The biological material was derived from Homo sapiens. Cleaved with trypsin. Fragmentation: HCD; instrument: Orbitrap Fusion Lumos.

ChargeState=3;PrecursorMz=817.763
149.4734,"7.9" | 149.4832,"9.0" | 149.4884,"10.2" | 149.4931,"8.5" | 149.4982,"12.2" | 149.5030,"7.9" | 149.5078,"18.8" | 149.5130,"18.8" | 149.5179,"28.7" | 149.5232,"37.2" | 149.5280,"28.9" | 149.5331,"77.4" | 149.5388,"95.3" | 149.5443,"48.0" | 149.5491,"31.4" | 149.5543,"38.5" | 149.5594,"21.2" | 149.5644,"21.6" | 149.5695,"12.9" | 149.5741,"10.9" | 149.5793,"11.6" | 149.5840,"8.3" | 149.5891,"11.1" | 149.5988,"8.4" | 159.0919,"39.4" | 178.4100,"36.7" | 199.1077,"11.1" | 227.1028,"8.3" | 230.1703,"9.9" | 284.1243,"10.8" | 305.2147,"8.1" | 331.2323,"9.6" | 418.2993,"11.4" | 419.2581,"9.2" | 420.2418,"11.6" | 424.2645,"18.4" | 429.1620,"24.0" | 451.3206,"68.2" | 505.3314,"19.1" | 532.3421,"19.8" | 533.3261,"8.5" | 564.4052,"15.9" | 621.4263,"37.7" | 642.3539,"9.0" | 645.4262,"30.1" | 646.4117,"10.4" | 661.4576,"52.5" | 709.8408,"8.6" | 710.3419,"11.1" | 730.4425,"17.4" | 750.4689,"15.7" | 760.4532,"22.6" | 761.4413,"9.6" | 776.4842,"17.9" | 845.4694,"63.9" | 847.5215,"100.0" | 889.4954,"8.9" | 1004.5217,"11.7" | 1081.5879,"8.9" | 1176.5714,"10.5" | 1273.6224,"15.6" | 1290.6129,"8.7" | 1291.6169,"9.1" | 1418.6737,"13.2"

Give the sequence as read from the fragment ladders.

The neutral mass calculated from the precursor m/z 817.763 and charge 3+ is 2450.267 Da.

y series from the C-terminal end, starting value H2O + H+ (19.018):
y1 451.3206: +432.3028 = K(+304.21)
y2 564.4052: +113.0846 = L/I
y3 621.4263: +57.0211 = G
y4 750.4689: +129.0426 = E
y5 847.5215: +97.0526 = P
Delta (MH+ - last y): 1603.75 = an unread stretch

b series (read from the N-terminus; start 1.007, a proton):
b1 419.2581: +418.2508 = N with the terminal +304.21
b2 532.3421: +113.0840 = L/I
b3 645.4262: +113.0841 = L/I
b4 760.4532: +115.0270 = D
b5 889.4954: +129.0422 = E
b6 1004.5217: +115.0263 = D
b8 1176.5714: +172.0497 = a gap (could be D + G, in either order)
b9 1290.6129: +114.0415 = N
b10 1418.6737: +128.0608 = Q

The complement of y 847.5215 lies 186.09 from b 1418.6737: W

These steps get as far as [TMTpro]-NLLDED{172.0497}NQWPEGLK[TMTpro], leaving the gaps open. Read L as L or I.

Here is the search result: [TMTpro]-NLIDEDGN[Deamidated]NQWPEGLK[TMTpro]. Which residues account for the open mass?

GN[Deamidated] accounts for the 172.0497 gap (calc. 172.048).
The peptide's calculated mass is 2450.257 Da.

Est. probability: 0.90
Could also be: [TMTpro]-NLIDEDGNN[Deamidated]QWPEGLK[TMTpro] 0.10
Fragment assignments for the leading candidate: 159.0919 [imm W], 284.1243 [int(PEG)], 305.2147 [intact tag], 419.2581 [b1], 424.2645 [y5^2+], 451.3206 [y1], 532.3421 [b2], 564.4052 [y2], 621.4263 [y3], 645.4262 [b3], 750.4689 [y4], 760.4532 [b4], 847.5215 [y5], 889.4954 [b5], 1004.5217 [b6], 1176.5714 [b8], 1290.6129 [b9], 1291.6169 [b9 isotope], 1418.6737 [b10]